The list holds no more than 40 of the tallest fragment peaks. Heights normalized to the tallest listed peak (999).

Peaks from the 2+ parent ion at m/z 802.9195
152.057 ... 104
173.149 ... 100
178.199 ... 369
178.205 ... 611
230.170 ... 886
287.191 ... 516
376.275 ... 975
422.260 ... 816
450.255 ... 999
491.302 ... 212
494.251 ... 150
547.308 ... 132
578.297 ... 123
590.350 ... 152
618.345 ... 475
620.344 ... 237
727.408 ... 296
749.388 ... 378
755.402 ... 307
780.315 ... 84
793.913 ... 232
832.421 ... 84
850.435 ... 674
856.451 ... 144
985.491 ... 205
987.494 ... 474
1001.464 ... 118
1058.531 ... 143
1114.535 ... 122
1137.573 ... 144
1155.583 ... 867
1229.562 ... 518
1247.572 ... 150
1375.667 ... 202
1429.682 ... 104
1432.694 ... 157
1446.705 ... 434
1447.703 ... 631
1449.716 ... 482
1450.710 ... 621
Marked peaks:
m/z 376.275: y1 +K(+229.16)
m/z 491.302: y2 +D
m/z 620.344: y3 +E
m/z 749.388: y4 +E
m/z 850.435: y5 +T
m/z 987.494: y6 +H
m/z 494.251: y6(2+)
m/z 1058.531: y7 +A
m/z 1155.583: y8 +P
m/z 578.297: y8(2+)
m/z 287.191: b1 +(+229.16)-G
m/z 450.255: b2 +Y
m/z 547.308: b3 +P
m/z 618.345: b4 +A
m/z 755.402: b5 +H
m/z 856.451: b6 +T
m/z 985.491: b7 +E
m/z 1114.535: b8 +E
m/z 1229.562: b9 +D
m/z 832.421: y5-H2O
m/z 1137.573: y8-H2O
m/z 422.260: a2
m/z 590.350: a4
m/z 727.408: a5
m/z 793.913: precursor-H2O(2+)
m/z 230.170: whole tag
Top candidate: (+229.16)-GYPAHTEEDK(+229.16), probability 99%
Modified residues: a TMT 6/10/11-plex tag on the N-terminus and a TMT 6/10/11-plex tag on K10; Chemical formula: C65[13C]8H111N15[15N]2O23; Precursor mass error: -0.2 ppm; Matched intensity: 71%; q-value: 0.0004; From protein: Regulator of microtubule dynamics protein 1 (Rmdn1, Q9DCV4); Measured neutral mass: 1603.824 Da

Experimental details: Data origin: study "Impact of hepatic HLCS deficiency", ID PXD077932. Sample source (organism): Mus musculus. Sample details: run type: fraction series; material: liver; genotype: Hlcs floxed; time: 24 h fasted; tmt mix: eGFP-injected control and iCre-injected Hlcs liver knockout; fraction: 20. Proteins were digested with trypsin. Measured on Orbitrap Fusion Lumos (HCD).